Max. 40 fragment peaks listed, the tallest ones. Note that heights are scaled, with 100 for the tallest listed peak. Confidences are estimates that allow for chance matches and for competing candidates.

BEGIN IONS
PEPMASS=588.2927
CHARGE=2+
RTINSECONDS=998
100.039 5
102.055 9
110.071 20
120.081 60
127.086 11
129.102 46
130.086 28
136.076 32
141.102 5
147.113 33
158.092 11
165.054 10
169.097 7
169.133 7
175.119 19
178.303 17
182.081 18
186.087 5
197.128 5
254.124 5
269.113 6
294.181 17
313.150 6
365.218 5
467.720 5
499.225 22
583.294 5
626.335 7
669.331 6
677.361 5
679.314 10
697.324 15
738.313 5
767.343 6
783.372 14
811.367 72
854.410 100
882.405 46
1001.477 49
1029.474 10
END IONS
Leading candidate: [Acetyl]-GENRPTNAFK
Confidence: firm, 99%
Other contenders: nothing close
PTMs: acetylation on the N-terminus
Formula: C50H78N16O17
Mass error: -1.9 ppm
Intensity explained: 75%
Bonds covered: 6 of 9
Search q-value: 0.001
Species: Scylla paramamosain
Precursor neutral mass: 1174.571 Da
Order not fixed by the main ion series: E2-R4, P5-T6
What each peak is: y1 = 147.113 | y2 = 294.181 | y3 = 365.218 | y6 = 677.361 | b1 = 100.039 | b4 = 499.225 | b6 = 697.324 | b7 = 811.367 | b8 = 882.405 | b9 = 1029.474 | y1-H2O = 129.102 | y1-NH3 = 130.086 | b6-H2O = 679.314 | a6 = 669.331 | a7 = 783.372 | a8 = 854.410 | a9 = 1001.477 | int(NA-CO) = 158.092 | int(NA) = 186.087 | int(PTN) = 313.150 | immonium E = 102.055 | immonium F = 120.081

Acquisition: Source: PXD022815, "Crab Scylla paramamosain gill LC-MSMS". Material from Scylla paramamosain was analysed. The protein sample was treated with trypsin for digestion. Run on Orbitrap Fusion Lumos, fragmented with HCD.